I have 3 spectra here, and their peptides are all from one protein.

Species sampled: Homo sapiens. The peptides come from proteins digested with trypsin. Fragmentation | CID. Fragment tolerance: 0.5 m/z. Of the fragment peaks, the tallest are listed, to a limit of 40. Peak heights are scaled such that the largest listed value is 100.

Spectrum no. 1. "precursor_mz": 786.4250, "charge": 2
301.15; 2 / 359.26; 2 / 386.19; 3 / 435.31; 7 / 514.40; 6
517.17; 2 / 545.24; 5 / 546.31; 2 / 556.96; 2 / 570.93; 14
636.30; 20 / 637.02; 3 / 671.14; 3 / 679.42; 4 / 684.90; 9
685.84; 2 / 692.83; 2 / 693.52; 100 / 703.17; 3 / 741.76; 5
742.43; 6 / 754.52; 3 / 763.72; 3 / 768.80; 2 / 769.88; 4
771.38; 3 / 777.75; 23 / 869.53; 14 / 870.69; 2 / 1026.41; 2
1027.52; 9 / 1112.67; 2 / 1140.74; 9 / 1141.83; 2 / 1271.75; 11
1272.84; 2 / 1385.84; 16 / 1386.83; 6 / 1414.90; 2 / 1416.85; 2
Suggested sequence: [TMT6plex]-RPISADSAIMNPA
Conf.: 0.99
Peak identities:
* 301.15 = y3 +NPA
* 545.24 = y5 +IM
* 386.19 = b1 +[TMT6plex]-R
* 754.52 = b5
* 869.53 = b6 +D
* 435.31 = b6 2+
* 1027.52 = b8 +SA
* 514.40 = b8 2+
* 1140.74 = b9 +I
* 570.93 = b9 2+
* 1271.75 = b10 +M
* 636.30 = b10 2+
* 1385.84 = b11 +N
* 693.52 = b11 2+
* 777.75 = prec-H2O 2+
* 870.69 = b6 iso1
* 1141.83 = b9 iso1
* 1272.84 = b10 iso1
* 1386.83 = b11 iso1

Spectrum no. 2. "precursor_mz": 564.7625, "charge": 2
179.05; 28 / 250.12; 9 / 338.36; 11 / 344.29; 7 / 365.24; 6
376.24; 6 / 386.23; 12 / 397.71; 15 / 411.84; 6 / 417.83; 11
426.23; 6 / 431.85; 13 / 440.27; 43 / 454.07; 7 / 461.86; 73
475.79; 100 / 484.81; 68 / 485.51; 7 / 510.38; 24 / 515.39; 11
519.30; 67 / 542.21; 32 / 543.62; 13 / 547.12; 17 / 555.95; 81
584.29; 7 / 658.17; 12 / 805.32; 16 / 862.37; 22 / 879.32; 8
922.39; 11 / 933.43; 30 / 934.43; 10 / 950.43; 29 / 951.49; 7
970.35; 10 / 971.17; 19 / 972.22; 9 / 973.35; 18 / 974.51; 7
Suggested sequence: [TMT6plex]-REC[Carbamidomethyl]FGAC[Carbamidomethyl]
Conf.: 0.99
Peak identities:
* 179.05 = y1 +C[Carbamidomethyl]
* 250.12 = y2 +A
* 454.07 = y4 +FG
* 386.23 = b1 +[TMT6plex]-R
* 515.39 = b2 +E
* 411.84 = b4 2+ +C[Carbamidomethyl]F
* 879.32 = b5 +G
* 440.27 = b5 2+
* 950.43 = b6 +A
* 475.79 = b6 2+
* 658.17 = b3-NH3
* 805.32 = b4-NH3
* 862.37 = b5-NH3
* 933.43 = b6-NH3
* 555.95 = prec-H2O 2+
* 934.43 = b6-NH3 iso1
* 951.49 = b6 iso1

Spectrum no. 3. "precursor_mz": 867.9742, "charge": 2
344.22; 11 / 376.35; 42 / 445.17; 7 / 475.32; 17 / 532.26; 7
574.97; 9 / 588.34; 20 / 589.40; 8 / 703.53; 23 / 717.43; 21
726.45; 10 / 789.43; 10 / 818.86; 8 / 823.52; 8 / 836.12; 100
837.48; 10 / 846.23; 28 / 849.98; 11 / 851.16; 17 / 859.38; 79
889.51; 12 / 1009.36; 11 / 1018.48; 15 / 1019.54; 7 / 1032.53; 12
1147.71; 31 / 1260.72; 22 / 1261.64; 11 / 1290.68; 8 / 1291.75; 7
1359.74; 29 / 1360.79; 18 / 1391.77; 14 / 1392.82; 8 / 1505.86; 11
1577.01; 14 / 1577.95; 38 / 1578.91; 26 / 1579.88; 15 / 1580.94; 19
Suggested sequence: [TMT6plex]-NTSGNWEELVK[TMT6plex]
Conf.: 0.99
Peak identities:
* 376.35 = y1 +K[TMT6plex]
* 475.32 = y2 +V
* 588.34 = y3 +L
* 717.43 = y4 +E
* 1032.53 = y6 +WE
* 1290.68 = y9 +SGN
* 1391.77 = y10 +T
* 344.22 = b1 +[TMT6plex]-N
* 445.17 = b2 +T
* 532.26 = b3 +S
* 703.53 = b5 +GN
* 889.51 = b6 +W
* 1018.48 = b7 +E
* 1147.71 = b8 +E
* 1260.72 = b9 +L
* 1359.74 = b10 +V
* 859.38 = prec-H2O 2+
* 1019.54 = b7 iso1
* 1261.64 = b9 iso1
* 1291.75 = y9 iso1
* 1360.79 = b10 iso1
* 1392.82 = y10 iso1

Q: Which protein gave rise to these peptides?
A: Clathrin heavy chain 1 (CLTC, Q00610).